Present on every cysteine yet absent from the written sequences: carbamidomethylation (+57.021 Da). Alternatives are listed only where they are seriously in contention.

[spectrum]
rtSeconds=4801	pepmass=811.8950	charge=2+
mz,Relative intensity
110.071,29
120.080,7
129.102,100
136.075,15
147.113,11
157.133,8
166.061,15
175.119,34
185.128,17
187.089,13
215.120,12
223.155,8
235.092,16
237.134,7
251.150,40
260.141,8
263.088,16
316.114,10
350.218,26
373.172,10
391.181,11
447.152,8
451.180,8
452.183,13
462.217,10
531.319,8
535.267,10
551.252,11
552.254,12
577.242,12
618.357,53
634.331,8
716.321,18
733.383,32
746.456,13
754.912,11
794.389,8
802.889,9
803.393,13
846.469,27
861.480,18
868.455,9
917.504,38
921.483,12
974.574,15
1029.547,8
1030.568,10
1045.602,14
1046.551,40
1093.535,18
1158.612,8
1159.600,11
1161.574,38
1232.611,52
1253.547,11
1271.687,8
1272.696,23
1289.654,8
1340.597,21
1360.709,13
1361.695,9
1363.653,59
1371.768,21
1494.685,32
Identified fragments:
175.119: y1
531.319: y5
618.357: y6
733.383: y7
846.469: y8
917.504: y9
1046.551: y10
1161.574: y11
1232.611: y12
1363.653: y13
1494.685: y14
260.141: b2
391.181: b3
462.217: b4
577.242: b5
373.172: b3-H2O
716.321: b14-NH3 2+
802.889: precursor-H2O 2+
803.393: precursor-NH3 2+
157.133: int AL-CO
185.128: int AL
235.092: int MM-CO
263.088: int MM
316.114: int ADE
447.152: int MADE
Putative IDs: {"KMMADEALDSGLVSR": "99%"}
Formula: C66H115N19O24S2
Precursor error: -3.0 ppm
Matched intensity: 49%
Bond coverage: 11 of 14
Species: Mus musculus
Measured neutral mass: 1621.775 Da

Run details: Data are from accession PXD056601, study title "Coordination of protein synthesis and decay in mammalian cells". Species of origin: Mus musculus. Digestion: trypsin. Run on Orbitrap Exploris 480, fragmented with HCD.